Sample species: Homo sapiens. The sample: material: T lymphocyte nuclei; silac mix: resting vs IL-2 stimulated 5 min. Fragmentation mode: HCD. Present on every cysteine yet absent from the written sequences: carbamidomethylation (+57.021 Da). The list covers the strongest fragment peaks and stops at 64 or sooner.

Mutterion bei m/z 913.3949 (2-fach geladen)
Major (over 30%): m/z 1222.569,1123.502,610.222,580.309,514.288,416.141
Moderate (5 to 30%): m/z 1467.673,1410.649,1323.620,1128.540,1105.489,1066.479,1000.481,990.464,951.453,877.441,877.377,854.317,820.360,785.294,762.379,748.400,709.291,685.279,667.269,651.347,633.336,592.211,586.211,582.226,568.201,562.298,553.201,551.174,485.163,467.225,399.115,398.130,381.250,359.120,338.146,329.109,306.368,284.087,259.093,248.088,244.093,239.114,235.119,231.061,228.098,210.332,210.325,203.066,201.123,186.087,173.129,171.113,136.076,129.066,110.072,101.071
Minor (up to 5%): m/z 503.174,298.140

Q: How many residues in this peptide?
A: 18 residues long.

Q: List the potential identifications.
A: DDQGSTVGN(deam)GDQHPLGLD (prob. 0.99)

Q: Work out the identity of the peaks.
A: {"y5": 514.288, "y6": 651.347, "y9": 951.453, "y10": 1066.479, "y11": 1123.502, "y12": 1222.569, "y13": 1323.620, "y14": 1410.649, "y15": 1467.673, "b2": 231.061, "b3": 359.120, "b4": 416.141, "b5": 503.174, "y6-H2O": 633.336, "y7-NH3": 762.379, "y9-H2O++": 467.225, "y11-H2O": 1105.489, "b4-H2O": 398.130, "b4-NH3": 399.115, "b5-H2O": 485.163, "b6-H2O": 586.211, "b7-H2O": 685.279, "a2": 203.066, "internal LG": 171.113, "internal TV-CO": 173.129, "internal QG": 186.087, "internal TV": 201.123, "internal HP": 235.119, "internal DQ": 244.093, "internal PLGL": 381.250, "imm. Q": 101.071, "imm. H": 110.072}

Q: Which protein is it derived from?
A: Phosphatidylserine synthase 2 (PTDSS2, Q9BVG9), residues 452 to 469.